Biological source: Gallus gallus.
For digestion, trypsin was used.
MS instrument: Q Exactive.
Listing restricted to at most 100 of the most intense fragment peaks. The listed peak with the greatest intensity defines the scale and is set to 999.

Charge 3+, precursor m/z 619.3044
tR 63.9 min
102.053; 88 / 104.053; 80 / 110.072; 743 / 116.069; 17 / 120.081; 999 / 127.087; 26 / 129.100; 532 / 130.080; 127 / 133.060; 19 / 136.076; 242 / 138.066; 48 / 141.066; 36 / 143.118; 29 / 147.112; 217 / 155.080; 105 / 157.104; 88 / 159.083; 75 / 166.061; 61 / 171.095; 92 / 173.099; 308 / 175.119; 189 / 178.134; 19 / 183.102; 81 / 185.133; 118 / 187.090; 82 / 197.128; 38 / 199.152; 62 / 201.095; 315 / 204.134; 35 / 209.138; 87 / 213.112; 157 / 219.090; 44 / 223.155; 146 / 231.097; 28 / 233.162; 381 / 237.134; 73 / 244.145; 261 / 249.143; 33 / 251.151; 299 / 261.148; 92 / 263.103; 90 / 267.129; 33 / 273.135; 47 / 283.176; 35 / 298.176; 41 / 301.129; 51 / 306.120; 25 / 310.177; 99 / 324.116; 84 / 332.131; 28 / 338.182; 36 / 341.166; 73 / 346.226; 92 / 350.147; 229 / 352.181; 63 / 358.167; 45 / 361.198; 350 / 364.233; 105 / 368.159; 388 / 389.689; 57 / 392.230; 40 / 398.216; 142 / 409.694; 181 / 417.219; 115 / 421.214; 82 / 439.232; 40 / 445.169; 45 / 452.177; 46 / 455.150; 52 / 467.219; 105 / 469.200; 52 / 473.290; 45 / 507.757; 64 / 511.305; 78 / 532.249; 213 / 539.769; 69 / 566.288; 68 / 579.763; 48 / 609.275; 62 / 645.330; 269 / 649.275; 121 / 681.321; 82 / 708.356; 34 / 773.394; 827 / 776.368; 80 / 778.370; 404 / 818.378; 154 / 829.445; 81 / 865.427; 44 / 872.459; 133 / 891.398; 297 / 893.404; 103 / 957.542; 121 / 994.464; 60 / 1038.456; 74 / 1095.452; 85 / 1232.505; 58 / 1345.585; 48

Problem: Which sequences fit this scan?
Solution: FIHLLHSDDPDQQYK, 99%

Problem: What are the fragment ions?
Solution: 147.112 [y1], 310.177 [y2], 566.288 [y4], 681.321 [y5], 341.166 [y5(2+)], 778.370 [y6], 389.689 [y6(2+)], 893.404 [y7], 1095.452 [y9], 1232.505 [y10], 1345.585 [y11], 398.216 [b3], 511.305 [b4], 539.769 [b9(2+)], 421.214 [y3-NH3], 233.162 [a2], 338.182 [int LHS], 364.233 [int IHL], 455.150 [int HSDD], 469.200 [int PDQQ], 110.072 [imm. H], 120.081 [imm. F], 136.076 [imm. Y]

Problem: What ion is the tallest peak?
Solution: It is imm. F at m/z 120.081: the immonium ion of phenylalanine.

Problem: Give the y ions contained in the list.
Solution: y1, y2, y4, y5, y6, y7, y9, y10 and y11.

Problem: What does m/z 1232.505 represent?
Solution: m/z 1232.505: y10, the last 10 residues (HSDDPDQQYK), charge 1+.